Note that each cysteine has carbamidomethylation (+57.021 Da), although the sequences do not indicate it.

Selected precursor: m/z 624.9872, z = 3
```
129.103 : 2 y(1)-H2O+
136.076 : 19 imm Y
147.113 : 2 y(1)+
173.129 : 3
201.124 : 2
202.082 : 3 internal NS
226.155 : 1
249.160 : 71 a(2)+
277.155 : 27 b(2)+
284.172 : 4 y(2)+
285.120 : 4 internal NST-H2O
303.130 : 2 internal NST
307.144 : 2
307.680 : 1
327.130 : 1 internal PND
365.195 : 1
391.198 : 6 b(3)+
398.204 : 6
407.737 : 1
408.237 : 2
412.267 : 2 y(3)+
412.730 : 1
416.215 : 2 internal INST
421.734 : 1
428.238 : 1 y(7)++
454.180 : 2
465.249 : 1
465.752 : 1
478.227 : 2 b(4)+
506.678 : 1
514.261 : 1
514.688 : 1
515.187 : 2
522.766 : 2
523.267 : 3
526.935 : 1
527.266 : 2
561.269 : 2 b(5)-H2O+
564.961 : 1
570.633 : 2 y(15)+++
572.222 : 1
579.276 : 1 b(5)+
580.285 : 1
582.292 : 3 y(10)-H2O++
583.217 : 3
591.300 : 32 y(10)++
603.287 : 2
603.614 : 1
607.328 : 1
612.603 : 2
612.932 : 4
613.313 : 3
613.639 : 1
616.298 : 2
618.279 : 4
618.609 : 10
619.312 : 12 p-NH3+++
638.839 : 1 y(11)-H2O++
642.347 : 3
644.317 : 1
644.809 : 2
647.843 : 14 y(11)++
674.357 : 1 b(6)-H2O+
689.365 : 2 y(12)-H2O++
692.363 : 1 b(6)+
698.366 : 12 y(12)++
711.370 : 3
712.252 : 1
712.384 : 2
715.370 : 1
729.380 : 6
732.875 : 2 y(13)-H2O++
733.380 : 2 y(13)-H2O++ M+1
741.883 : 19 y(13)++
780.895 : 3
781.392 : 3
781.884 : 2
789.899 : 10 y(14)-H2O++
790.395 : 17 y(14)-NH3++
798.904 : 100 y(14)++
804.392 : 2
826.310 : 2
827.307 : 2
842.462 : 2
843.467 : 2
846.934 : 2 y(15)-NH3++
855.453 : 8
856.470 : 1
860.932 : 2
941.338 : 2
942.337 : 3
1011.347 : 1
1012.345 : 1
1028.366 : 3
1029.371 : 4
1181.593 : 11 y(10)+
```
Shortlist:
1. YINSTLPNDSENIKHK - 99%
PTMs: none
Elemental formula: C81H129N23O28
Precursor mass error: +1.1 ppm
Share of listed intensity explained: 74%
Cleavages seen: 10 of 15

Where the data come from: Conditions of this sample: run type: standard. Fragment ions were generated by HCD. Material: synthetic peptides.